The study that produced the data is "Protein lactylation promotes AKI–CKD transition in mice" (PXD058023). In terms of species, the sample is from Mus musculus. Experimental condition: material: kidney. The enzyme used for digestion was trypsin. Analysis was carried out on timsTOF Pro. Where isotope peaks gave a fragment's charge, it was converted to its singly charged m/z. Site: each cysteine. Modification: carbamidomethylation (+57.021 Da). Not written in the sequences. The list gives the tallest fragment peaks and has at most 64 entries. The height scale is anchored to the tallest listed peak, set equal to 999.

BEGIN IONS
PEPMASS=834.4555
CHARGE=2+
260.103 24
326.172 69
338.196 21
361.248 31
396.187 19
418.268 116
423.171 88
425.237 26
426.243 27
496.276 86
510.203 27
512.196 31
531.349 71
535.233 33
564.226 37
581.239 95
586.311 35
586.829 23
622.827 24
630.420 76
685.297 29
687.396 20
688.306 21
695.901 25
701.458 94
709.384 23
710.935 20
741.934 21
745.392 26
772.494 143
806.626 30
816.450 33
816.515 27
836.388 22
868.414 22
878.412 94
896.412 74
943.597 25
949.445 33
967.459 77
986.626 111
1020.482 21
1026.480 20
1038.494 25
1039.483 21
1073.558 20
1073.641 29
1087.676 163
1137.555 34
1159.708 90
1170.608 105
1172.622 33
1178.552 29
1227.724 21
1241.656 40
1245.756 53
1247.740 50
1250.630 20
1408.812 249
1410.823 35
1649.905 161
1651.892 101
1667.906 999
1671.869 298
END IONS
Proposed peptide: CVYSATK(hib)AAVIGLTK
ID confidence: 0.90
Bond coverage: 11 of 14
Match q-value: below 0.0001
Protein's organism: Mus musculus
Neutral mass: 1666.896 Da
Fragment assignments:
260.103 b2
361.248 y3
418.268 y4
423.171 b3
510.203 b4
531.349 y5
581.239 b5
630.420 y6
695.901 y13-H2O^2
701.458 y7
772.494 y8
878.412 b7-H2O
896.412 b7
949.445 b8-H2O
967.459 b8
986.626 y9
1020.482 b9-H2O
1038.494 b9
1087.676 y10
1137.555 b10
1227.724 y12-H2O
1245.756 y12
1250.630 b11
1408.812 y13
1667.906 precursor